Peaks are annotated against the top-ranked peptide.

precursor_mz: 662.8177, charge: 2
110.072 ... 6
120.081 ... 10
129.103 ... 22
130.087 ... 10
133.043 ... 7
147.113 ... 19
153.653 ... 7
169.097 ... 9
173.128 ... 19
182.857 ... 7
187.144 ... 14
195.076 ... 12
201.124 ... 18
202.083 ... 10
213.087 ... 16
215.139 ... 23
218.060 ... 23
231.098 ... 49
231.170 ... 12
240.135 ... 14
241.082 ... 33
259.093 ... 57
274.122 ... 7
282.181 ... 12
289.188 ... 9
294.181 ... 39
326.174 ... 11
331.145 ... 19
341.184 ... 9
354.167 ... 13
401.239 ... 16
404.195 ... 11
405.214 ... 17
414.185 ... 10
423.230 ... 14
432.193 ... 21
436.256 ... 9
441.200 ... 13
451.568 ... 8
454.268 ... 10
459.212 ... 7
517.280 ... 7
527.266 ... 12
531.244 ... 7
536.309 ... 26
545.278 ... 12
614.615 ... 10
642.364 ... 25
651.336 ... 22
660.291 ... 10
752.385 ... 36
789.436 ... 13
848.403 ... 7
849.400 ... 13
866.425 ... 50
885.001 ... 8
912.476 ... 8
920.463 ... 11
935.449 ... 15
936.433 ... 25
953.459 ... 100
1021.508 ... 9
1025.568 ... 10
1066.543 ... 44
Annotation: 120.081 (immonium F), 129.103 (y1-H2O), 130.087 (y1-NH3), 147.113 (y1), 173.128 (internal LS-CO), 201.124 (internal LS), 202.083 (internal SN), 231.098 (a2), 241.082 (b2-H2O), 259.093 (b2), 294.181 (y2), 326.174 (y5++), 354.167 (b3-H2O), 405.214 (y3-H2O), 441.200 (b4-H2O), 459.212 (b4), 536.309 (y4), 651.336 (y5), 752.385 (y6), 849.400 (y7-NH3), 866.425 (y7), 935.449 (y8-H2O), 936.433 (y8-NH3), 953.459 (y8), 1066.543 (y9)
Best match: EELSNTDLEFK
Confidence: almost certain
Chemical formula: C57H89N13O23
Precursor mass error: +1.1 ppm
Bonds covered: 8 of 10
Protein: Elongation factor 3A (YEF3, P16521)
Protein positions: 639-649
Protein's organism: Saccharomyces cerevisiae
Observed mass: 1323.621 Da
Peptide ends: one end was not made by the enzyme
Residues whose order the peaks leave open: L8-E9

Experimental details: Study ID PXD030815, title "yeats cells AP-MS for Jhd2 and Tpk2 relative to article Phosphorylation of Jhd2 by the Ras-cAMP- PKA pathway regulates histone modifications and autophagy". The biological source of the sample is Saccharomyces cerevisiae. The protease used was trypsin. Instrument used: Q Exactive HF. Fragmentation used: HCD.